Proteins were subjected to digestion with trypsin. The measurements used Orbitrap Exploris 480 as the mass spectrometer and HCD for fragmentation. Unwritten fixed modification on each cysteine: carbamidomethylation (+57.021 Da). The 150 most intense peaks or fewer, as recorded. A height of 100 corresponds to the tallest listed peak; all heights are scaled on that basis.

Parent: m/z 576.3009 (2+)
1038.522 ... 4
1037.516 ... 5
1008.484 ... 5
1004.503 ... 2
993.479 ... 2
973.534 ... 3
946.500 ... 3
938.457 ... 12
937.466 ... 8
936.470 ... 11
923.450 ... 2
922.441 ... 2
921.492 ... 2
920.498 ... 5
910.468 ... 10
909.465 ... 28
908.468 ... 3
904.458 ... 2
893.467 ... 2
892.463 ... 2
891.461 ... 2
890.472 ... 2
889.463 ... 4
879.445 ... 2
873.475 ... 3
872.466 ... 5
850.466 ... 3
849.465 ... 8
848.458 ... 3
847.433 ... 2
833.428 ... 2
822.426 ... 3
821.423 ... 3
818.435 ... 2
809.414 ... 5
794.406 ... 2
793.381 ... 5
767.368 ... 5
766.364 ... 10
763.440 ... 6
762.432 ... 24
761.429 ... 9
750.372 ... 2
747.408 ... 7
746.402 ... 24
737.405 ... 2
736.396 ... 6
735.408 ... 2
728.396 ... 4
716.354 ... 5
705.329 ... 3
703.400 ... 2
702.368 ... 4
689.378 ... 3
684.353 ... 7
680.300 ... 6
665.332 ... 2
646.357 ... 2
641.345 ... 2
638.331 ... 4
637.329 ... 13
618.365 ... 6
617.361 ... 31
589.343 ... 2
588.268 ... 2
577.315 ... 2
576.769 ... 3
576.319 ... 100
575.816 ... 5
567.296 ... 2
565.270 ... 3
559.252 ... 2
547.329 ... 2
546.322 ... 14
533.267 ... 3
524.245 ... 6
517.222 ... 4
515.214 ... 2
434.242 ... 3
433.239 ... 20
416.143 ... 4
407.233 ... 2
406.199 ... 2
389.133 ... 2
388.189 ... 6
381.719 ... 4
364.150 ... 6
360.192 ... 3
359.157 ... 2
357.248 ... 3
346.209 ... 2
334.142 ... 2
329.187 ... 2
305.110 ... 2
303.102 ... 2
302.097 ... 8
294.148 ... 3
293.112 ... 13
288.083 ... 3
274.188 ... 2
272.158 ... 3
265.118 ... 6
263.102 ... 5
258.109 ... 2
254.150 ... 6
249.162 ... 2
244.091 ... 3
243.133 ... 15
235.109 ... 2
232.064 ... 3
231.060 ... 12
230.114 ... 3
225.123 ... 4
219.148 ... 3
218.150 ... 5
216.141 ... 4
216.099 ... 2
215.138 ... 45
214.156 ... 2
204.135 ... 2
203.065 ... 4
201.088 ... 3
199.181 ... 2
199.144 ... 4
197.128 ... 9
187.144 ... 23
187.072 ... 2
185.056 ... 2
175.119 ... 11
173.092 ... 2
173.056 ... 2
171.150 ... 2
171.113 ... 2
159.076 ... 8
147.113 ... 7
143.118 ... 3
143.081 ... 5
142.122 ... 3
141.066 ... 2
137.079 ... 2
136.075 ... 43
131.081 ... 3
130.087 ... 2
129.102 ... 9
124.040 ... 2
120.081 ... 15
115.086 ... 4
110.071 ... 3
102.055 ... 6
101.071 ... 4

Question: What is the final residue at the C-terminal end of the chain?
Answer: Lysine (K).

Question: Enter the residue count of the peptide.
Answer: 10 residues.

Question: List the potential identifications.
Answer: ELYEAISQAK - 0.99

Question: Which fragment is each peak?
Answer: 147.113: y1; 218.150: y2; 346.209: y3; 433.239: y4; 546.322: y5; 617.361: y6; 746.402: y7; 909.465: y8; 243.133: b2; 406.199: b3; 129.102: y1-H2O; 130.087: y1-NH3; 728.396: y7-H2O; 891.461: y8-H2O; 225.123: b2-H2O; 388.189: b3-H2O; 588.268: b5-H2O; 102.055: a1; 215.138: a2; 567.296: prec-H2O 2+; 364.150: int YEA; 101.071: immonium Q; 136.075: immonium Y; 137.079: immonium Y isotope; 216.141: a2 isotope; 434.242: y4 isotope; 547.329: y5 isotope; 618.365: y6 isotope; 747.408: y7 isotope; 892.463: y8-H2O isotope; 893.467: y8-H2O 2nd isotope; 910.468: y8 isotope
Probably mixed in: ITGITEEIM(ox)K/2 at m/z 575.81, with 272.158: b3; 294.148: y2; 407.233: y3; 766.364: y6; 879.445: y7; 936.470: y8; 1037.516: y9